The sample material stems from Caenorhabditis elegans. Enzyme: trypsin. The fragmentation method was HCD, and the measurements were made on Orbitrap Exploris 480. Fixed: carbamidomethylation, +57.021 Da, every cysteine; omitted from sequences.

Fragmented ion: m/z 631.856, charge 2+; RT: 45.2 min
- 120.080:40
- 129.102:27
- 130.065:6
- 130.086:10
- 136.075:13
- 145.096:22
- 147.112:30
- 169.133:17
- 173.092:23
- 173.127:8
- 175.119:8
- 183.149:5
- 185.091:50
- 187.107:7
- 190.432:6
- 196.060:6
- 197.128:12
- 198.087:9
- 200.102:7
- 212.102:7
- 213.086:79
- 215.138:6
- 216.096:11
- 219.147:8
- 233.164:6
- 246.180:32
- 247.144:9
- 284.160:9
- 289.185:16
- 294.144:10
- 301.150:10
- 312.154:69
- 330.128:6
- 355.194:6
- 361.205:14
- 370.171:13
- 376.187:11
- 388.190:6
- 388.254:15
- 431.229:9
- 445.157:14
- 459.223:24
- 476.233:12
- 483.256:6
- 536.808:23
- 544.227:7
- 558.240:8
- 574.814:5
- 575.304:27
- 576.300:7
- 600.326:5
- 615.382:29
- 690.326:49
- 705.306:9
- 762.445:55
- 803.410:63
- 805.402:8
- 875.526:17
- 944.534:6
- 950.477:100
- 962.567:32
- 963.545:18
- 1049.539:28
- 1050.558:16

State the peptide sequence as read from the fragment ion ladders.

Neutral precursor mass: 1261.697 Da, from m/z 631.856 at charge 2+.

y ladder, read from the C-terminal end, beginning with water plus a proton (19.018):
y1 147.112: +128.094 = K
y3 289.185: +142.073 = possibly A + A
y4 388.254: +99.069 = V
y ion 615.382: +227.128 = possibly A + R, or L/I + N, or Q + V (order not shown)
y ion 762.445: +147.063 = F
y ion 875.526: +113.081 = L/I
y ion 962.567: +87.041 = S
End of the y ladder to MH+: 300.14 = possibly H + Y, or N + W (order not shown)

b ions, from the N-terminus, starting at a proton (1.007):
b2 173.092: +172.085 = possibly A + T (order not shown)
b3 301.150: +128.058 = Q

Putting the steps together: [172.085 Da]QSLF[227.128 Da]V[142.073 Da]K. This is not a full sequence. Each L may be isoleucine.

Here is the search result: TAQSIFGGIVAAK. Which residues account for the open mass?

Gap 172.085 -> TA (172.085)
Gap 227.128 -> GGI (227.127)
Gap 142.073 -> AA (142.074)
Its calculated mass is 1261.703 Da, and the precursor gives 1261.697.

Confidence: 0.99
Peak annotations: Imm-F at 120.080, y1-H2O at 129.102, y1-NH3 at 130.086, a2 at 145.096, y1 at 147.112, b2 at 173.092, y3 at 289.185, b3 at 301.150, b4-H2O at 370.171, y4 at 388.254, b5-H2O at 483.256, y11-H2O++ at 536.808, y7 at 615.382, y8 at 762.445, y9 at 875.526, y10 at 962.567